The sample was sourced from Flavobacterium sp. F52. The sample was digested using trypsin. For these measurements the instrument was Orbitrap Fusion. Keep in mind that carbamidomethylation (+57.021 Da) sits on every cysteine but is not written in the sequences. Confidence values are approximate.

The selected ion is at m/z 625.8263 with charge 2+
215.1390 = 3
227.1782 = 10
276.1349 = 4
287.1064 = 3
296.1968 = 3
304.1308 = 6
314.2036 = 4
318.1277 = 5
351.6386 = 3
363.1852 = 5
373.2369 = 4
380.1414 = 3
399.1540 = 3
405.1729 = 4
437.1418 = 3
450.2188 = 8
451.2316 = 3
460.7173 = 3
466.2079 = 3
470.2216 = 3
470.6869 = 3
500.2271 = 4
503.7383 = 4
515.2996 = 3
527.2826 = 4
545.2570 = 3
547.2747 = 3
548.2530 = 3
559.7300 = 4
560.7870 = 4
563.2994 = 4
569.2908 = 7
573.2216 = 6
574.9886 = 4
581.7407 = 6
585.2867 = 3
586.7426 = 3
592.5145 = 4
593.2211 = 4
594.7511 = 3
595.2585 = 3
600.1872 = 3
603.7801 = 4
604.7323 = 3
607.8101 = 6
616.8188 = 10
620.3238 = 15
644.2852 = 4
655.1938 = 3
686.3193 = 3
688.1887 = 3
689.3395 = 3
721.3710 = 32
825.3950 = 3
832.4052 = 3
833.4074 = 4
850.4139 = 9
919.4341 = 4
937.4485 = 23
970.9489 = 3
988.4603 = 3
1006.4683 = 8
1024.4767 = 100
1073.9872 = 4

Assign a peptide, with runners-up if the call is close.
LISSETGLSSEK
Est. probability: 99%
Other possibilities: none found

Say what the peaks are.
{"y10": 1024.4767, "y7": 721.3710, "y9": 937.4485, "y6": 620.3238, "b2": 227.1782, "parent-H2O(2+)": 616.8188, "y8": 850.4139, "y10-H2O": 1006.4683, "y4": 450.2188, "y11(2+)": 569.2908, "internal SET": 318.1277, "y3": 363.1852, "b3": 314.2036, "y5": 563.2994, "y10-H2O(2+)": 503.7383, "y9-H2O": 919.4341, "y9-NH3(2+)": 460.7173, "b3-H2O": 296.1968, "y8-H2O": 832.4052}

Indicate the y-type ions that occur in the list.
y3, y4, y5, y6, y7, y8, y9, y10 and y11.